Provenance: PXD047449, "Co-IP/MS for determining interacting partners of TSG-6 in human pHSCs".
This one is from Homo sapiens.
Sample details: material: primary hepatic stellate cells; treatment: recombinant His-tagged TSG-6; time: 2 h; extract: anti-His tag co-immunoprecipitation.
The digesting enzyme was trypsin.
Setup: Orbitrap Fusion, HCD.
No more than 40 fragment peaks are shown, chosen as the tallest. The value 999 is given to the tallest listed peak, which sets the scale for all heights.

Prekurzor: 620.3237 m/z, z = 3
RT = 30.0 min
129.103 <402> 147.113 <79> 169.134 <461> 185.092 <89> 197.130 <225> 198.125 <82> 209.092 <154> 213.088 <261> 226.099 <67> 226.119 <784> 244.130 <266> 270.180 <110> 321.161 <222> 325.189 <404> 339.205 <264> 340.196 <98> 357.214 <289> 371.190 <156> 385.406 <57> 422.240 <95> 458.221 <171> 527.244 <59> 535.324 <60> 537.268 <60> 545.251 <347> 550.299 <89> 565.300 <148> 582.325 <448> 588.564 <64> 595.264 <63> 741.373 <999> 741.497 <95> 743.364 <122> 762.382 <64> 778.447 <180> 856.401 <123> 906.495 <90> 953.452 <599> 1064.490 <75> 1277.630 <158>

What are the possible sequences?
DKLPQPVQPDPVSHC(pam)K 99%

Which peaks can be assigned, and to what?
y1 = 147.113, y2 = 321.161, y3 = 458.221, y4 = 545.251, y6 = 741.373, y6 2+ = 371.190, y7 = 856.401, y8 = 953.452, y11 = 1277.630, b2 = 244.130, b3 = 357.214, b5 = 582.325, b6 2+ = 340.196, b7 = 778.447, y1-H2O = 129.103, y4-H2O = 527.244, y9-NH3 = 1064.490, y13-NH3 2+ = 743.364, b2-H2O = 226.119, b3-H2O = 339.205, b5-NH3 = 565.300, PV-CO internal = 169.134, PD-CO internal = 185.092, PV internal = 197.130, PD internal = 213.088, QPV internal = 325.189, PQPV internal = 422.240, PVQPD internal = 537.268, PQPVQ internal = 550.299, PVSHC(pam) internal = 595.264

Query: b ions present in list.
b2, b3, b5, b6 and b7.

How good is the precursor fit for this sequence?
The mass error is +4.6 ppm, as the calculated m/z is 620.3208.